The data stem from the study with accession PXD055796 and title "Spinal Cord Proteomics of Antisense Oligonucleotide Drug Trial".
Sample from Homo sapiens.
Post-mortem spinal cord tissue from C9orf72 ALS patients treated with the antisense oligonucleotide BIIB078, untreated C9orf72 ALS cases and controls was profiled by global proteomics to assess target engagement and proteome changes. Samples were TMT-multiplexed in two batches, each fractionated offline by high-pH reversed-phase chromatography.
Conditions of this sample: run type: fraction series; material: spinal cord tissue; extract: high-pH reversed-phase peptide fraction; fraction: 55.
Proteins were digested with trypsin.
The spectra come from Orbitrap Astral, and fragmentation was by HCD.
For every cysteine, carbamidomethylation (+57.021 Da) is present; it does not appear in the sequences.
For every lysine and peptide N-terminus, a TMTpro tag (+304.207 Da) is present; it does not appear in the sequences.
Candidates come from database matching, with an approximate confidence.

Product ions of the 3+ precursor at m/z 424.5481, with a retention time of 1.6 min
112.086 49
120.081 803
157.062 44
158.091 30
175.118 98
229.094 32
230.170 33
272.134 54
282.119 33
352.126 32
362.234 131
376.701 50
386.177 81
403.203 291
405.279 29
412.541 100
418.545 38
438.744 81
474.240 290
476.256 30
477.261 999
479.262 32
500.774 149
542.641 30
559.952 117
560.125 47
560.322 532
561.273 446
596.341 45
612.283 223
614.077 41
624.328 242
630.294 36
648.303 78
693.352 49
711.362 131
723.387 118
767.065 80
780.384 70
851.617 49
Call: GDFSSANNR
Reliability: confident, 99%
Could also be: none close
Modified residues: only the fixed ones | Calculated mass: 1270.6227 Da | Error: -0.2 ppm | Bond coverage: 7 of 8 | Source protein: Fibrinogen alpha chain (FGA, P02671) | Position in protein: 115-123 | Protein's organism: Homo sapiens
Peak assignments:
b2	477.261
immonium F	120.081
y5	561.273
y3	403.203
y4	474.240
b3	624.328
b1	362.234
b4	711.362
y1	175.118
y3-NH3	386.177
y6	648.303
b5-H2O	780.384
y2-NH3	272.134
b4-H2O	693.352
immonium R-NH3	112.086
prec-H2O+++	418.545
y6-H2O	630.294
NN internal	229.094
y1-NH3	158.091